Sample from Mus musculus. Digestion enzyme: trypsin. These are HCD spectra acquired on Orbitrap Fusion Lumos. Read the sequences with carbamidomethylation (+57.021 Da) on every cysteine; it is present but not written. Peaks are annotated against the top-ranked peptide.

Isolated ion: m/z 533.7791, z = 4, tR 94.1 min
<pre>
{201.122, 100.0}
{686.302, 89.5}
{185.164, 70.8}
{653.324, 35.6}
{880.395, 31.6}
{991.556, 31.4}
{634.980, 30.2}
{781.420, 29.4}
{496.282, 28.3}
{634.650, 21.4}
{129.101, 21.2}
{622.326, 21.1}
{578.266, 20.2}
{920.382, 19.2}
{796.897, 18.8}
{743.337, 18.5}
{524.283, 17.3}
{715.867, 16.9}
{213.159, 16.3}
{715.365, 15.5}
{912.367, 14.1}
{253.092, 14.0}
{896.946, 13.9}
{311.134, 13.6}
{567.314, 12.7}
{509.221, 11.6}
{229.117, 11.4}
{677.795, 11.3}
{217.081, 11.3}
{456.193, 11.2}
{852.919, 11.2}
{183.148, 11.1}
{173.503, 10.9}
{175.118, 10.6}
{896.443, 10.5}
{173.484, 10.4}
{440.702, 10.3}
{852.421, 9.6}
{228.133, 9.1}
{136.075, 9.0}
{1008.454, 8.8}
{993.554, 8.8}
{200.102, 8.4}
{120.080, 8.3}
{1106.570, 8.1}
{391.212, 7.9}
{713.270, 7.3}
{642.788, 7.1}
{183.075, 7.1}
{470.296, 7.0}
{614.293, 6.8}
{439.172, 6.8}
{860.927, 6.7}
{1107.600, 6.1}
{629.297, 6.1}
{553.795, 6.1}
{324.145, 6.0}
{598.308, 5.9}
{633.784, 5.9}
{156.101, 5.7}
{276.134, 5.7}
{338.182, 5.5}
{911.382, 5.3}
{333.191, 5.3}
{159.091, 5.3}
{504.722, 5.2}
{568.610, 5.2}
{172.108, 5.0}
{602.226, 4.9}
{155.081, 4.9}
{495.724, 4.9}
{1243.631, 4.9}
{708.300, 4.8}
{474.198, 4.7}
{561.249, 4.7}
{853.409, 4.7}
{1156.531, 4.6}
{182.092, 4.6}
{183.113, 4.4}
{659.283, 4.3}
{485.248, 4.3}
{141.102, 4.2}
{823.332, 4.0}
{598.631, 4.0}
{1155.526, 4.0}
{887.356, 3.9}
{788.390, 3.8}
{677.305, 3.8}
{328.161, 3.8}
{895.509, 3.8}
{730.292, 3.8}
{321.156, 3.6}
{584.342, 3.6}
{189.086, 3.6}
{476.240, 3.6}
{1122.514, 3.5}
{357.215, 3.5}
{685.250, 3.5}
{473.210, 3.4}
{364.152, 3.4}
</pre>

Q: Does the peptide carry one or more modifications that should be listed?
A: The answer is no.

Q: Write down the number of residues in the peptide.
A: It contains 17 residues.

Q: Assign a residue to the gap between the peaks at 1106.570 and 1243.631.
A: Here the gap is 137.061, a match for histidine (H) with its residue mass of 137.059.

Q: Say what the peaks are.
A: 185.164 a2+ | 653.324 y5+ | 991.556 y8+ | 781.420 y6+ | 496.282 y8++ | 622.326 y10++ | 796.897 y12++ | 524.283 y4+ | 715.867 y11++ isotope | 213.159 b2+ | 715.365 y11++ | 896.946 y14++ isotope | 852.919 y13-NH3++ isotope | 175.118 y1+ | 896.443 y14++ | 852.421 y13-NH3++ | 136.075 immonium Y | 1106.570 y9+ | 391.212 y6++ | 439.172 internal-WHD | 860.927 y13++ | 553.795 y9++ | 338.182 y2+ | 159.091 immonium W | 1243.631 y10+ | 788.390 y12-NH3++ | 328.161 internal-QAQ | 321.156 y2-NH3+

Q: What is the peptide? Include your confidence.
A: LVQAQYWHDPIKESVYR
Certainty: firm
Probably mixed in: DISEFQHEEFYR/3 at m/z 533.91, with 229.117 b2+ | 485.248 y3+ | 614.293 y4+ | 743.337 y5+ | 880.395 y6+ | 1008.454 y7+ | 1155.526 y8+